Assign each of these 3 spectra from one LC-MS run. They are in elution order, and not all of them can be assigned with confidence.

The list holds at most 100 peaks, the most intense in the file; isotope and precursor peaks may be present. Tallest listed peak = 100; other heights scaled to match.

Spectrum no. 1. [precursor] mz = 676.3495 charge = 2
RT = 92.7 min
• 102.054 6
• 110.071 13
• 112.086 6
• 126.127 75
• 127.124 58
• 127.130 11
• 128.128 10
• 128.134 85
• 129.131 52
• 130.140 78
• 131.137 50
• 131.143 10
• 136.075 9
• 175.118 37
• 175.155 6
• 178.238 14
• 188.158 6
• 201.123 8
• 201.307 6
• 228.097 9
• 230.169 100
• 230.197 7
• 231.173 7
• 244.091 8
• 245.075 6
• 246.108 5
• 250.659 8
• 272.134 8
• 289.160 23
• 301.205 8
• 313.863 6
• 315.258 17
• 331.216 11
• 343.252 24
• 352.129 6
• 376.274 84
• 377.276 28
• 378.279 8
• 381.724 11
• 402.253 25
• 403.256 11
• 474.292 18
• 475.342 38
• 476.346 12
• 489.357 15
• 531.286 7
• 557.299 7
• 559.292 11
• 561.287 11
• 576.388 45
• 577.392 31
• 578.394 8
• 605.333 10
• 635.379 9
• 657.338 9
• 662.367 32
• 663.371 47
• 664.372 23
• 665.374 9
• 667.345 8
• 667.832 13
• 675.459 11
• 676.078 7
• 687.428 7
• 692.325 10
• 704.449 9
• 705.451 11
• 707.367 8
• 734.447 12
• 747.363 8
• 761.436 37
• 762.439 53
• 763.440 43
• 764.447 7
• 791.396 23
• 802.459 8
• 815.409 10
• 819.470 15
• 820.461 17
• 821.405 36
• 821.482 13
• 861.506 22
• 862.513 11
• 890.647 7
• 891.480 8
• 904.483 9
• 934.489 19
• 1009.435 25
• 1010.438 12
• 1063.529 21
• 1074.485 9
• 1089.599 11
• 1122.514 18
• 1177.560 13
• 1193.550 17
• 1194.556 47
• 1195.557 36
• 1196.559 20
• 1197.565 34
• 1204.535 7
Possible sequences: {"[+229.1629]-LMMSELENR": "99%"}
Elemental formula: C53[13C]4H99N14[15N]O18S2
Precursor mass error: +0.4 ppm
Bond coverage: 7 of 8
Measured neutral mass: 1350.684 Da
Assignments:
- 230.17: cleaved tag
- 128.13: tag reporter
- 130.14: tag reporter
- 126.13: tag reporter
- 127.12: tag reporter
- 129.13: tag reporter
- 131.14: tag reporter
- 175.12: y1
- 821.41: b5
- 1009.44: y8
- 343.25: b1
- 289.16: y2
- 1063.53: b7
- 934.49: b6
- 474.29: b2
- 315.26: a1
- 667.83: precursor-NH3(2+)
- 1010.44: y8 13C
- 127.13: tag reporter
- 131.14: tag reporter
- 128.13: tag reporter
- 605.33: b3
- 667.35: precursor-H2O(2+)
- 272.13: y2-NH3
- 747.36: y6
- 231.17: cleaved tag 13C
- 531.29: y4
- 112.09: immonium R-NH3
- 102.05: immonium E
Likely co-fragmented peptide: [+229.1629]-TAPYVVTGSVDQTVK[+229.1629] (3+), giving y1 376.27, b2 402.25, y2 475.34, y3 576.39, b4 662.37, y4 704.45, b5 761.44, y5 819.47

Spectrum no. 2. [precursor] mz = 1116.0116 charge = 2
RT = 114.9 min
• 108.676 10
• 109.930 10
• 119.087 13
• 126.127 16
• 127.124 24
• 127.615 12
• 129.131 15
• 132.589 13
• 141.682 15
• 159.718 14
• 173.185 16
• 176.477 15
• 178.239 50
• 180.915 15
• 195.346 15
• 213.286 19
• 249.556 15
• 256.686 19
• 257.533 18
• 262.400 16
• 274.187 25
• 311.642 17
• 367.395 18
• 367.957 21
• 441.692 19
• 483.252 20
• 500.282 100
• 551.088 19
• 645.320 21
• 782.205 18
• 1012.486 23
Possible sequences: {"[+229.1629]-WNDNC[+57.0215]PNWNSVDPEVR": "60%", "none of these": "40%"}
Measured neutral mass: 2230.009 Da
Assignments:
- 500.28: y4
- 274.19: y2
- 127.12: tag reporter
- 645.32: b3
- 483.25: y4-NH3
- 126.13: tag reporter
- 129.13: tag reporter

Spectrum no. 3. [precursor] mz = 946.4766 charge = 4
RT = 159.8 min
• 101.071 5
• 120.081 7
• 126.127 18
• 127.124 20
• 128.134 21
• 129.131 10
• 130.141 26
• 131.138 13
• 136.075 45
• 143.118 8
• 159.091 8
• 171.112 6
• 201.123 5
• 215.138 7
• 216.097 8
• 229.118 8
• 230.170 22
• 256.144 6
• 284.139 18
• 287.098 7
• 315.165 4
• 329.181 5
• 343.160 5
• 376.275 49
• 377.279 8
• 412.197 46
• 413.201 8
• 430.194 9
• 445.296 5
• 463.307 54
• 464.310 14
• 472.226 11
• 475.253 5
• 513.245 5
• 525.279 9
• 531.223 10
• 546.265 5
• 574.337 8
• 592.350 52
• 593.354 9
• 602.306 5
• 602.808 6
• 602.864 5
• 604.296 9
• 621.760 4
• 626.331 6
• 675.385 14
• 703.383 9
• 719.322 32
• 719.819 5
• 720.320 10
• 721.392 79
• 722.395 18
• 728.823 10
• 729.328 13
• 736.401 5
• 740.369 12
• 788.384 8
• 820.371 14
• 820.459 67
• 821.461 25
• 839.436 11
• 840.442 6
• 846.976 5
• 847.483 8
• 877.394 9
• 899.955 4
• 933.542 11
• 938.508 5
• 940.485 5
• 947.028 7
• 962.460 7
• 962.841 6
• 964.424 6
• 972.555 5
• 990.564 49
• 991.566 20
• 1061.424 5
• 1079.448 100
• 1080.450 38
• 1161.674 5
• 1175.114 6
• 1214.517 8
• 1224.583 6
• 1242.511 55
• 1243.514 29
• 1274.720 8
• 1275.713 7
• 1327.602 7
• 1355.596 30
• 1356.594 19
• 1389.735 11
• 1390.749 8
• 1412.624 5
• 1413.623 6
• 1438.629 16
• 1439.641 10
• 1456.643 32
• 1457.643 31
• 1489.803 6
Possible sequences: {"[+229.1629]-MNEDTGSDYITPWQLSQVVDGGGIGIVEESK[+229.1629]": "99%"}
Elemental formula: C159[13C]8H262N38[15N]2O57S
Precursor mass error: +0.3 ppm
Bond coverage: 19 of 30
Measured neutral mass: 3781.877 Da
Assignments:
- 1079.45: b8
- 721.39: y4
- 820.46: y5
- 1242.51: b9
- 463.31: y2
- 592.35: y3
- 990.56: y7
- 376.28: y1
- 412.20: int(PWQ)
- 136.08: immonium Y
- 1080.45: b8 13C
- 1456.64: b11
- 719.32: b4
- 1457.64: b11 13C
- 1355.60: b10
- 1243.51: b9 13C
- 130.14: tag reporter
- 821.46: y5 13C
- 230.17: cleaved tag
- 128.13: tag reporter
- 991.57: y7 13C
- 127.12: tag reporter
- 1356.59: b10 13C
- 722.40: y4 13C
- 126.13: tag reporter
- 284.14: int(PW)
- 1438.63: b11-H2O
- 820.37: b5
- 464.31: y2 13C
- 131.14: tag reporter
- 740.37: int(PWQLSQ)
- 933.54: y6
- 1389.74: y12
- 129.13: tag reporter
- 1439.64: b11-H2O 13C
- 720.32: b4 13C
- 593.35: y3 13C
- 525.28: int(PWQL)
- 877.39: b6
- 604.30: b3
- 703.38: y4-H2O
- 143.12: int(GI-CO)
- 216.10: int(SQ)
- 1274.72: y11
- 1214.52: a9
- 377.28: y1 13C
- 574.34: y3-H2O
- 159.09: immonium W
- 413.20: int(PWQ) 13C
- 229.12: int(VE)
- 1390.75: y12 13C
- 215.14: int(IT)
- 1327.60: a10
- 1275.71: y11 13C
- 287.10: int(DGGG)
- 256.14: int(PW-CO)
- 171.11: int(GI)
- 964.42: b7
- 475.25: b2
- 972.56: y7-H2O
- 445.30: y2-H2O
- 513.25: int(TPWQ)
- 201.12: int(LS)
- 736.40: y13-NH3(2+)
- 101.07: immonium Q
- 329.18: int(QLS)
- 315.17: int(SQV)

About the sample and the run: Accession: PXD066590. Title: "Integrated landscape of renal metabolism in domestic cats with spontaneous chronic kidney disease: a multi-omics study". The sample was sourced from Felis catus. Sample conditions: material: kidney cortex. Proteins were cut into peptides with trypsin. These spectra were measured on Orbitrap Fusion Lumos.